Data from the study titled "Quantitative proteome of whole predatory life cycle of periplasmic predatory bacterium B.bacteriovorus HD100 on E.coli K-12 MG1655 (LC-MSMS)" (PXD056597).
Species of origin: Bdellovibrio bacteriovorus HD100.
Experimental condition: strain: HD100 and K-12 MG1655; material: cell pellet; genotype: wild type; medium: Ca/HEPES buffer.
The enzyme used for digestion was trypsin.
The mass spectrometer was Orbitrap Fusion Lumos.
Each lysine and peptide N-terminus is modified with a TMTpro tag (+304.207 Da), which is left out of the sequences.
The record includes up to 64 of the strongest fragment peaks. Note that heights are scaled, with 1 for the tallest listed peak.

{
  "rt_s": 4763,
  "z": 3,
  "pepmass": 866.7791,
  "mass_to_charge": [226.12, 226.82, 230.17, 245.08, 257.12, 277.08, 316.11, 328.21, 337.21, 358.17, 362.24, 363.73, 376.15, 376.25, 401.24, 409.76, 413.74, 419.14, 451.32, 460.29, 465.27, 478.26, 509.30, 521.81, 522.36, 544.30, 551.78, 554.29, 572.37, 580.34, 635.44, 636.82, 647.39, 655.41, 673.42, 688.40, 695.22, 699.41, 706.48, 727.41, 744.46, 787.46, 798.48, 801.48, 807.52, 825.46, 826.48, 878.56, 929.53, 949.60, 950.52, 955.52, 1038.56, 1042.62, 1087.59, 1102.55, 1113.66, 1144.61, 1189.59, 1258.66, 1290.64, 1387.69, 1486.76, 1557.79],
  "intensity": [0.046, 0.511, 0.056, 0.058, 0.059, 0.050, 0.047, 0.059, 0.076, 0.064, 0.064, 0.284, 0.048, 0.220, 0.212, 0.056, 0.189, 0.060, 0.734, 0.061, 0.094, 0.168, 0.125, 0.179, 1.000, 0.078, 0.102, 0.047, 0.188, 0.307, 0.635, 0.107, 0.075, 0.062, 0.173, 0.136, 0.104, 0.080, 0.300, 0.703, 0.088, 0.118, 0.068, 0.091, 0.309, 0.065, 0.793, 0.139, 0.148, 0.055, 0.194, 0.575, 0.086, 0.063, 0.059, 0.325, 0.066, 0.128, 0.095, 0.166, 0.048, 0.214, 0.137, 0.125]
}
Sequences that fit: {"GFAFVEM[Oxidation]STDDEAATAIAK": "99%"}
Elemental formula: C102[13C]14H182N22[15N]4O38S
Monoisotopic mass: 2597.3180 Da
Precursor mass error: -1.0 ppm
Bonds covered: 16 of 18
Observed mass: 2597.315 Da
Order not shown by the fragments: D10-E12
Matched peaks:
245.08: internal DE
277.08: internal EM[Oxidation]
316.11: internal DEA
362.24: b1
376.15: internal VEM[Oxidation]
419.14: internal STDD
451.32: y1
509.30: b2
522.36: y2
580.34: b3
635.44: y3
699.41: a4
706.48: y4
727.41: b4
798.48: a5
807.52: y5
826.48: b5
878.56: y6
949.60: y7
955.52: b6
1038.56: b7-CH4SO
1102.55: b7
1189.59: b8
1290.64: b9
Further peaks fit a co-eluting peptide: APVTAGQLAVENGHYVVETLAR (3+, m/z 867.14): y4 460.29, b3 572.37, b4 673.42, y6 688.40, b5 744.46, y7 787.46, b6 801.48, b7 929.53, b8 1042.62, y9 1087.59, b9 1113.66, y10 1144.61, y11 1258.66, y12 1387.69, y13 1486.76